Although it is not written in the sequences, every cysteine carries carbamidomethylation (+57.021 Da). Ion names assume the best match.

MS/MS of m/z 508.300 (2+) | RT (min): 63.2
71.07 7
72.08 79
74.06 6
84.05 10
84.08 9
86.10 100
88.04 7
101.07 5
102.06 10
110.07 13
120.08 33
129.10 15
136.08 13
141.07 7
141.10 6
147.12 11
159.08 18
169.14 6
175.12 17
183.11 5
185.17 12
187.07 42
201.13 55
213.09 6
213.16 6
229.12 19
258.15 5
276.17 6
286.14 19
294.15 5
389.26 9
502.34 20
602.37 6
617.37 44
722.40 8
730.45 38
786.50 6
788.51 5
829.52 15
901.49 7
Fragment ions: 175.12 (y1) | 276.17 (y2) | 389.26 (y3) | 502.34 (y4) | 617.37 (y5) | 730.45 (y6) | 829.52 (y7) | 187.07 (b2) | 286.14 (b3) | 159.08 (a2) | 258.15 (a3) | 185.17 (internal-VL-28) | 201.13 (internal-EV-28) | 213.16 (internal-VL) | 229.12 (internal-EV) | 72.08 (immonium V) | 74.06 (immonium T) | 84.05 (immonium E-18) | 86.10 (immonium L/I) | 88.04 (immonium D) | 102.06 (immonium E)
Call: GEVLDILTR
Reliability: very strong
Modifications: none
Share of listed intensity explained: 76%
From protein: Flotillin-1 (FLOT1, O75955)
Residues: 395-403

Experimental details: Origin (species): Homo sapiens. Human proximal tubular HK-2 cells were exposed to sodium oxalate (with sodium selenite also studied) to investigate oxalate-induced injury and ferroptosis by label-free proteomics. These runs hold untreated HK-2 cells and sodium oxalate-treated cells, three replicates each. The sample: strain: HK-2; material: cells. Cleaved with trypsin. For these measurements the instrument was Q Exactive and fragmentation was done by HCD.